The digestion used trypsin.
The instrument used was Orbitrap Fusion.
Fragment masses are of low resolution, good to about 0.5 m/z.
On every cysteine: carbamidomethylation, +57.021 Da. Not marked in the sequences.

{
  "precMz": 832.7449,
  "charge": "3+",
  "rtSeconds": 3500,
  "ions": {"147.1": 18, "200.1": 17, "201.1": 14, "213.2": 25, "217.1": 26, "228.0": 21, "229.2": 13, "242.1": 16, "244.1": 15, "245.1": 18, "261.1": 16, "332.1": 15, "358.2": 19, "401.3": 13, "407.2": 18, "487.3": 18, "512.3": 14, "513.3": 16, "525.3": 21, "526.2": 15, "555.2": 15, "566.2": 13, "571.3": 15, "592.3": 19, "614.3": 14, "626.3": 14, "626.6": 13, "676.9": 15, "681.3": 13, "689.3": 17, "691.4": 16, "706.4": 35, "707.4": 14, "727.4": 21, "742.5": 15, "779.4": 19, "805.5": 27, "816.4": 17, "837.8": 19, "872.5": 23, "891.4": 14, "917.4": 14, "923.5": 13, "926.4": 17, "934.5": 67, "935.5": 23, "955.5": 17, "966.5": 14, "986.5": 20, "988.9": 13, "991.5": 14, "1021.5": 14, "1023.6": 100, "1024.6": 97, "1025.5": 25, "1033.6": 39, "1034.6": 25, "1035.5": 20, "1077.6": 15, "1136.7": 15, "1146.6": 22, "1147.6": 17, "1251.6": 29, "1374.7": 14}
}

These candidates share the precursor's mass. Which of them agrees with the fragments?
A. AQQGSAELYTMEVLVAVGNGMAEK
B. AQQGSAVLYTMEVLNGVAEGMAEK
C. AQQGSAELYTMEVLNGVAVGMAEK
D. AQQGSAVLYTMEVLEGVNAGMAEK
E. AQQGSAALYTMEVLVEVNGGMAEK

The peptide is AQQGSAALYTMEVLVEVNGGMAEK (E). Matched b and y fragment ions: 4 for A, 3 for B, 2 for C, 2 for D and 13 for E.

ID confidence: confident, 99%
Ions assigned:
147.1,y1
200.1,b2
525.3,b6-18
592.3,y6
614.3,b7
626.3,b12^2
706.4,y7
707.4,y7 iso1
727.4,b8
805.5,y8
872.5,b9-18
917.4,y9-17
934.5,y9
935.5,y9 iso1
991.5,b10
1033.6,y10
1034.6,y10 iso1
1146.6,y11
1147.6,y11 iso1
1251.6,b12
1374.7,y13